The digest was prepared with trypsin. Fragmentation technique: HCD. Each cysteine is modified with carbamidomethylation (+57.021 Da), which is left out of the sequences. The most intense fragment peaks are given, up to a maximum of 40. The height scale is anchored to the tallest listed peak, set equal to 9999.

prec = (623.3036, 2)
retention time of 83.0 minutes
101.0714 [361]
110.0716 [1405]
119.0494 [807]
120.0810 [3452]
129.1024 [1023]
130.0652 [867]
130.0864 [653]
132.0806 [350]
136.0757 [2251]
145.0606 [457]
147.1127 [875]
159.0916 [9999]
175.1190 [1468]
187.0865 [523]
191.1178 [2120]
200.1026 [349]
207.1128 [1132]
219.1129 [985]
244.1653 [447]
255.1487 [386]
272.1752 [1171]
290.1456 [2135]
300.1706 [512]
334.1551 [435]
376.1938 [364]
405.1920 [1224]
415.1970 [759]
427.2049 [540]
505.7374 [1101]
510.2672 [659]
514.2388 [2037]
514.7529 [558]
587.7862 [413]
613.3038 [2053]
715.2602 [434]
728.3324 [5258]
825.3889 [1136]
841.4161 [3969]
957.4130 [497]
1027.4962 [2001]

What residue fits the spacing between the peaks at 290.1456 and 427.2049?
Observed 137.0593, residue mass 137.0589, matched to histidine (H).

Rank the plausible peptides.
{"AFWLDVSHN(+0.98)R": "high, 99%"}

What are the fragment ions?
* 159.0916 = W immonium
* 728.3324 = y_6
* 841.4161 = y_7
* 120.0810 = F immonium
* 290.1456 = y_2
* 191.1178 = a_2
* 613.3038 = y_5
* 514.2388 = y_4
* 1027.4962 = y_8
* 175.1190 = y_1
* 110.0716 = H immonium
* 405.1920 = b_3
* 272.1752 = int WL-CO
* 505.7374 = y_8-NH3(2+)
* 219.1129 = b_2
* 415.1970 = int WLD
* 427.2049 = y_3
* 300.1706 = int WL
* 334.1551 = int FW
* 587.7862 = y_9(2+)

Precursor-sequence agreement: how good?
From the calculated m/z, 623.3042, an error of -0.9 ppm follows.

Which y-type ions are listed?
y1, y2, y3, y4, y5, y6, y7, y8 and y9.